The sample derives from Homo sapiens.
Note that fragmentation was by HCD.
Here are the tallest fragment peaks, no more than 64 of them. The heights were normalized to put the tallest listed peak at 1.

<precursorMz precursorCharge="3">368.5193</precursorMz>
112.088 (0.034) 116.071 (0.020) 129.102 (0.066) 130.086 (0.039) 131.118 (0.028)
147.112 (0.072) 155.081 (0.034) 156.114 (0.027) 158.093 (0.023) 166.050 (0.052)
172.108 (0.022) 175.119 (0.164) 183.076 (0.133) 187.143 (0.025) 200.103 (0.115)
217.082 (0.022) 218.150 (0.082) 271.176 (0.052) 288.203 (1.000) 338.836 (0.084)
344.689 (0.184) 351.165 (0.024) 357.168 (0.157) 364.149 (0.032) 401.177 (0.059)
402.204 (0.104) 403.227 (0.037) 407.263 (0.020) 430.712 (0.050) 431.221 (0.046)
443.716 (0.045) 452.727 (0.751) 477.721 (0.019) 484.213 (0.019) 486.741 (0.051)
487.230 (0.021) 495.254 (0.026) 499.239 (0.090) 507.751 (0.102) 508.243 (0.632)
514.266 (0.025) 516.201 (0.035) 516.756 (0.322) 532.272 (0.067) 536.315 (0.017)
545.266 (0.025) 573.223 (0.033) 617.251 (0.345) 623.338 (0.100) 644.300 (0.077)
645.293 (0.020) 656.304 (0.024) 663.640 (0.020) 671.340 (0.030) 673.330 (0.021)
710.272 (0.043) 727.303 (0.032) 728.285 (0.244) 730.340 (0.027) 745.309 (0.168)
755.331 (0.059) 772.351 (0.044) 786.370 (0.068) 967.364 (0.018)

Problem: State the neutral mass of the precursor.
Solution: Neutral mass: 1102.536 Da; formula: (m/z − 1.00728) × 3.

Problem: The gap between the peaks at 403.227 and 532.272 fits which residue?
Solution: The difference is 129.045, which corresponds to glutamate (E), residue mass 129.043.

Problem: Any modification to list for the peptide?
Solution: Modifications to report: none.

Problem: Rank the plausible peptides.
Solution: AQTDREDLR
How sure: 99%
Other candidates: none found

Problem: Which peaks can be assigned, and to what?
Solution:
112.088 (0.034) [R-17 immonium] 116.071 (0.020) [?] 129.102 (0.066) [?] 130.086 (0.039) [?] 131.118 (0.028) [?]
147.112 (0.072) [?] 155.081 (0.034) [?] 156.114 (0.027) [?] 158.093 (0.023) [y_1-17] 166.050 (0.052) [?]
172.108 (0.022) [a_2] 175.119 (0.164) [y_1] 183.076 (0.133) [b_2-17] 187.143 (0.025) [?] 200.103 (0.115) [b_2]
217.082 (0.022) [internal TD] 218.150 (0.082) [?] 271.176 (0.052) [y_2-17] 288.203 (1.000) [y_2] 338.836 (0.084) [?]
344.689 (0.184) [y_5^2] 351.165 (0.024) [b_6^2] 357.168 (0.157) [?] 364.149 (0.032) [?] 401.177 (0.059) [internal DRE]
402.204 (0.104) [y_6^2] 403.227 (0.037) [y_3] 407.263 (0.020) [?] 430.712 (0.050) [?] 431.221 (0.046) [?]
443.716 (0.045) [?] 452.727 (0.751) [y_7^2] 477.721 (0.019) [?] 484.213 (0.019) [?] 486.741 (0.051) [?]
487.230 (0.021) [?] 495.254 (0.026) [?] 499.239 (0.090) [?] 507.751 (0.102) [y_8-18^2] 508.243 (0.632) [y_8-17^2]
514.266 (0.025) [y_4-18] 516.201 (0.035) [internal DRED] 516.756 (0.322) [y_8^2] 532.272 (0.067) [y_4] 536.315 (0.017) [?]
545.266 (0.025) [?] 573.223 (0.033) [?] 617.251 (0.345) [?] 623.338 (0.100) [?] 644.300 (0.077) [?]
645.293 (0.020) [?] 656.304 (0.024) [?] 663.640 (0.020) [?] 671.340 (0.030) [y_5-17] 673.330 (0.021) [?]
710.272 (0.043) [?] 727.303 (0.032) [?] 728.285 (0.244) [?] 730.340 (0.027) [?] 745.309 (0.168) [?]
755.331 (0.059) [?] 772.351 (0.044) [?] 786.370 (0.068) [y_6-17] 967.364 (0.018) [?]

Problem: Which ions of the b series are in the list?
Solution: b2 and b6.

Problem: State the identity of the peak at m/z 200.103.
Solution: The ion b_2 gives the peak at m/z 200.103; it corresponds to the first 2 residues (AQ), charge 1+.